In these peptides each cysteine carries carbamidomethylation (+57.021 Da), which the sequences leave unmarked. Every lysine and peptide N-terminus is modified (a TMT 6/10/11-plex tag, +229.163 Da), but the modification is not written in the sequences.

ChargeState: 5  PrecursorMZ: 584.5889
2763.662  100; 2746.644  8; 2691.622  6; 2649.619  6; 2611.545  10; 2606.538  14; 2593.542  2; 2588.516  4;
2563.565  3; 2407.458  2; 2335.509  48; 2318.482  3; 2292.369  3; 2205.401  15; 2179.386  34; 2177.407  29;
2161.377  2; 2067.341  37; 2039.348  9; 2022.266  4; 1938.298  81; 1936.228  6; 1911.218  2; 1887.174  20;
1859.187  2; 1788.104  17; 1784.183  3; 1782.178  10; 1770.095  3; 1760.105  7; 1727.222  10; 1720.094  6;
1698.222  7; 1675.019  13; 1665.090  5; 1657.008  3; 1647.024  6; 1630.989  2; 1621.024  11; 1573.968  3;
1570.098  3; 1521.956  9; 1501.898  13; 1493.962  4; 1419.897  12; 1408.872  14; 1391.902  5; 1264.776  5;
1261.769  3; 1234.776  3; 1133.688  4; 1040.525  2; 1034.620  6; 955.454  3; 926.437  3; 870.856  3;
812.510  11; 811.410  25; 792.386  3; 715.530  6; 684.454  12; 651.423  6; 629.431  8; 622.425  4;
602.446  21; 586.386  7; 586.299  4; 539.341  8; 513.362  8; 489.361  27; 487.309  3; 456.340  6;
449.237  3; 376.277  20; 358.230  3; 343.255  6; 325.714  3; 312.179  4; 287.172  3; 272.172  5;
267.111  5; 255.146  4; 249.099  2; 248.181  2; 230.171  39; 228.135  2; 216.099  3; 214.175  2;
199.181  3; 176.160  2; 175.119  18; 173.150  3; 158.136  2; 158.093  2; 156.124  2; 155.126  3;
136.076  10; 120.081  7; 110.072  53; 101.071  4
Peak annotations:
y1	376.277
y2	489.361
y3	602.446
y4	715.530
b9	1938.298
b10	2067.341
a10	2039.348
imm H	110.072
cleaved tag	230.171
Leading candidate: KITKKPIPDEHLILK
Reliability: 85%
Next best: something else, 15%
Modified residues: only the fixed ones | Chemical formula: C123[13C]20H245N26[15N]5O31 | Matched intensity: 29% | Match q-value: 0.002 | Protein's organism: Homo sapiens | Observed mass: 2917.908 Da

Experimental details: The sample analysed here came from Homo sapiens. Proteins were digested with trypsin. Instrument of acquisition: Q Exactive HF-X. Processing: isotope clusters collapsed and converted to charge 1; other peaks left as measured.